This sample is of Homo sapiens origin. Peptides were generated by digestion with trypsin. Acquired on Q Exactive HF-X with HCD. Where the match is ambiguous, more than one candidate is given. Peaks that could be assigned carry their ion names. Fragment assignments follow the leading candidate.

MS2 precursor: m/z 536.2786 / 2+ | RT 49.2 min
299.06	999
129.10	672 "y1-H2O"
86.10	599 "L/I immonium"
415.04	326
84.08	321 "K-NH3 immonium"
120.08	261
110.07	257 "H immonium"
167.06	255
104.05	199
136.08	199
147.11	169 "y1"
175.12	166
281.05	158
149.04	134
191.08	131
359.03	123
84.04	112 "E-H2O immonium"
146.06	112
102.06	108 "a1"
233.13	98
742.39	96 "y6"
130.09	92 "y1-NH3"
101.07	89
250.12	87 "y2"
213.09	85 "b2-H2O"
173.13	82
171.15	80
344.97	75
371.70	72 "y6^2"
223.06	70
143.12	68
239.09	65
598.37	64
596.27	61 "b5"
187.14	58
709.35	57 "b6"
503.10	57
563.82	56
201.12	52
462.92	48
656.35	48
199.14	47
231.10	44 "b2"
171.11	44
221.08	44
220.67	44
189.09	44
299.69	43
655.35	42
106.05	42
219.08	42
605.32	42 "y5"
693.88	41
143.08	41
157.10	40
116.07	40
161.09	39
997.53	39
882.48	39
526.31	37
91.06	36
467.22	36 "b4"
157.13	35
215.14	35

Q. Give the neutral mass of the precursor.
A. Neutral mass = 2 × (m/z − 1.00728) = 1070.543 Da.

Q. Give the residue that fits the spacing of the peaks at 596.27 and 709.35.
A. With a residue mass of 113.08, leucine or isoleucine (L/I) matches the gap of 113.08.

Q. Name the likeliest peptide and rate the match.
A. [+42.0106]-STVHEILCK (0.99)

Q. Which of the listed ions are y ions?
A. y1, y2, y5 and y6.

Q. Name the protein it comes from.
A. Annexin A2 (ANXA2, P07355), residues 2 to 10; the same sequence is also encoded elsewhere (other genes: 1).

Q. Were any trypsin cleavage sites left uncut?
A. Zero missed sites.